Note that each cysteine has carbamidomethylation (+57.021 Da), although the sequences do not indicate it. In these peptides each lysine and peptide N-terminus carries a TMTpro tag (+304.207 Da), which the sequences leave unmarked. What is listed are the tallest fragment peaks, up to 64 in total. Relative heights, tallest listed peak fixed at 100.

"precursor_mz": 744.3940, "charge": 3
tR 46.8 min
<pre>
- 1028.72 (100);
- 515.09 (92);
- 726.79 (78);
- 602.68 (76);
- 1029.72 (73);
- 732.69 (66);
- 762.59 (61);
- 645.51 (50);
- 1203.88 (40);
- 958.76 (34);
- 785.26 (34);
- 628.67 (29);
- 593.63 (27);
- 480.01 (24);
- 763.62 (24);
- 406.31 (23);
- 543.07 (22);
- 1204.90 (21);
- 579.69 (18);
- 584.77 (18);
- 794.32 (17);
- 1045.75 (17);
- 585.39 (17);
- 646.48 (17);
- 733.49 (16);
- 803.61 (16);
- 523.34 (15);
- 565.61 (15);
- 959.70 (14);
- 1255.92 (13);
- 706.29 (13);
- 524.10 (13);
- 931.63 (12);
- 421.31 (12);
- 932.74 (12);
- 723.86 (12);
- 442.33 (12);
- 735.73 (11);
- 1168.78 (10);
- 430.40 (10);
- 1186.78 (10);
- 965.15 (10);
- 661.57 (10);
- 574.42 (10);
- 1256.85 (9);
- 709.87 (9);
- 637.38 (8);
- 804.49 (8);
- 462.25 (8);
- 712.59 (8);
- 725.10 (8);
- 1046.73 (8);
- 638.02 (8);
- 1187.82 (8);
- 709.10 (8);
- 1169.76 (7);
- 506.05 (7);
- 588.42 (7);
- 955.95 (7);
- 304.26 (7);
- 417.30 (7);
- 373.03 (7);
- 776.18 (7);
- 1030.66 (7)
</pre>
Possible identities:
* TPASTPVSGTPQASPMIER (99%)
Modifications: only the fixed ones
Calculated monoisotopic mass: 2230.1588 Da
Precursor error: +0.6 ppm
Share of listed intensity explained: 69%
Bonds covered: 14 of 18
From protein: BAR/IMD domain-containing adapter protein 2-like 1 (BAIAP2L1, Q9UHR4)
Position in protein: 248-266
Taxon: Homo sapiens
Measured neutral mass: 2230.160 Da
Order taken from the database: P2-A3, P6-V7, P15-M16, E18-R19
Explained peaks:
  304.26 y2
  406.31 b1
  417.30 y3
  506.05 y9-18^2
  515.09 y9^2
  543.07 b9-18^2
  565.61 y10^2
  574.42 b3
  602.68 b10^2
  637.38 y12^2
  645.51 y5
  646.48 y5+i
  661.57 b4
  706.29 b12-18^2
  732.69 y6
  733.49 y6+i
  735.73 y14^2
  762.59 b5
  763.62 b5+i
  785.26 b14-18^2
  794.32 b14^2
  803.61 y7
  804.49 y7+i
  931.63 y8
  958.76 b7
  959.70 b7+i
  1028.72 y9
  1029.72 y9+i
  1045.75 b8
  1046.73 b8+i
  1168.78 y11-18
  1186.78 y11
  1187.82 y11+i
  1203.88 b10
  1204.90 b10+i

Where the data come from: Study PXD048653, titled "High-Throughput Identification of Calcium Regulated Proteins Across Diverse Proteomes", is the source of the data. The sample was prepared from Homo sapiens. Conditions of this sample: strain: HEK293T; material: cell lysate, soluble fraction after heating; treatment: thermal gradient 42-62 °C (PISA). Proteins were digested with trypsin. Note that the data were acquired on Orbitrap Eclipse with CID fragmentation. Expect fragment mass errors of up to 0.5 m/z.